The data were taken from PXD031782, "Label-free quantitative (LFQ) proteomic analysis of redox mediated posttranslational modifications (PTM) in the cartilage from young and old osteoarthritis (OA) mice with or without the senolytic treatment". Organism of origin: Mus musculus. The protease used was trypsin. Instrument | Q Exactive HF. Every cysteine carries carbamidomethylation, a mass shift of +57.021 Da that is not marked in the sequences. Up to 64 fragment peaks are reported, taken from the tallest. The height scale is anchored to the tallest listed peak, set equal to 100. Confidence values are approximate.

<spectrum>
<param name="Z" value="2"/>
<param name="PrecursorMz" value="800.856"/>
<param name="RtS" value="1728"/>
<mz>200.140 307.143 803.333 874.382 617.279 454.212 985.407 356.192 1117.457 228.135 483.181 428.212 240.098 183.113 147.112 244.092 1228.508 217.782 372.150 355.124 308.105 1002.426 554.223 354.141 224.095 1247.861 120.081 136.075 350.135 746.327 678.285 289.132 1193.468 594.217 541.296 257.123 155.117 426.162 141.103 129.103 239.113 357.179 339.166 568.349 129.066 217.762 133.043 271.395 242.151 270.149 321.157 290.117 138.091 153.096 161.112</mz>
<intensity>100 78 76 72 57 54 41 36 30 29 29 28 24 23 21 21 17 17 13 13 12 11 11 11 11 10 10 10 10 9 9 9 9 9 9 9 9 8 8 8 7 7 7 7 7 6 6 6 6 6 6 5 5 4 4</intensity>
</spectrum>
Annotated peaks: 147.112 [y1]; 307.143 [y2]; 454.212 [y3]; 617.279 [y4]; 746.327 [y5]; 803.333 [y6]; 874.382 [y7]; 1002.426 [y8]; 1117.457 [y9]; 228.135 [b2]; 356.192 [b3]; 129.103 [y1-H2O]; 289.132 [y2-H2O]; 290.117 [y2-NH3]; 985.407 [y8-NH3]; 1228.508 [y10-NH3]; 678.285 [y11-H2O++]; 339.166 [b3-NH3]; 200.140 [a2]; 129.066 [int AG]; 242.151 [int LQ]; 244.092 [int QD]; 257.123 [int QQ]; 308.105 [int FC]; 350.135 [int GEY]; 372.150 [int QQD]; 120.081 [Imm-F]; 133.043 [Imm-C(cam)]; 136.075 [Imm-Y]
Best match: NLQQDQAGEYFCK
Estimated confidence: very strong, 99%
Formula: C68H101N19O24S
Monoisotopic mass: 1599.6988 Da
Share of listed intensity explained: 73%
Cleavages seen: 11 of 12
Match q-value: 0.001
From protein: Cartilage intermediate layer protein 1 (Cilp, Q66K08)
Protein positions: 365-377
Taxon: Mus musculus
Precursor neutral mass: 1599.697 Da
Order not shown by the fragments: N1-L2